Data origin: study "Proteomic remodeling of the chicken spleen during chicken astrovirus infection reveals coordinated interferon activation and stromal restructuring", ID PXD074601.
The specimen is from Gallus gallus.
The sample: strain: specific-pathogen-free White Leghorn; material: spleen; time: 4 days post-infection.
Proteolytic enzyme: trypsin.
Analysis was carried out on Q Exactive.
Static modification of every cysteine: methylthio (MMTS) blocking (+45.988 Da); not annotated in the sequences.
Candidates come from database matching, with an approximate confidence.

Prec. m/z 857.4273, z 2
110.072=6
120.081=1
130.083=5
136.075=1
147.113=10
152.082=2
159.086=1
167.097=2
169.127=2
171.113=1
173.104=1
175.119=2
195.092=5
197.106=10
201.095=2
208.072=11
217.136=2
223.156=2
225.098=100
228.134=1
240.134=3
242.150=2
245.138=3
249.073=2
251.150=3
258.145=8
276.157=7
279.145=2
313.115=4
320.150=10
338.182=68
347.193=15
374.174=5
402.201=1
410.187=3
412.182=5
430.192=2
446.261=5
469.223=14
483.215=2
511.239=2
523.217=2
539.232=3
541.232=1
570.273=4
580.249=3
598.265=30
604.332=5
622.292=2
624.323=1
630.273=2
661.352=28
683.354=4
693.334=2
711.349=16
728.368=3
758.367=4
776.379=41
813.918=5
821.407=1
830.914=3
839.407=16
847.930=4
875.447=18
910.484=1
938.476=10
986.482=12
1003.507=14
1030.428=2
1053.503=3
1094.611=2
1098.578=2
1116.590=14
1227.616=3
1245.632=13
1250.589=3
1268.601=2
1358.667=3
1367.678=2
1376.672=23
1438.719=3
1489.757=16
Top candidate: SHLMEIQVN[+0.9840]GGTVAEK
Posterior probability: 99%
Chemical formula: C72H120N20O26S | Monoisotopic mass: 1712.8403 Da | Mass error: -0.2 ppm | Intensity explained: 83% | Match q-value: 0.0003 | Stretches of unproven order: G11-T12
Explained peaks:
- imm(H), 110.072
- y1+, 147.113
- int. VA, 171.113
- a2+, 197.106
- int. HL-CO, 223.156
- b2+, 225.098
- int. QV, 228.134
- int. IQ, 242.150
- int. HL, 251.150
- y2-H2O+, 258.145
- y2+, 276.157
- b3+, 338.182
- y3+, 347.193
- int. LME, 374.174
- y4+, 446.261
- b4+, 469.223
- a5+, 570.273
- b5+, 598.265
- y6+, 604.332
- y7+, 661.352
- a6+, 683.354
- b6-H2O+, 693.334
- b6+, 711.349
- y8-H2O+, 758.367
- y8+, 776.379
- y15++, 813.918
- b7+, 839.407
- y9+, 875.447
- a8+, 910.484
- b8+, 938.476
- y10-NH3+, 986.482
- y10+, 1003.507
- b9+, 1053.503
- y11-H2O+, 1098.578
- y11+, 1116.590
- y12-H2O+, 1227.616
- y12+, 1245.632
- b12-H2O+, 1250.589
- b12+, 1268.601
- y13-H2O+, 1358.667
- y13+, 1376.672
- y14+, 1489.757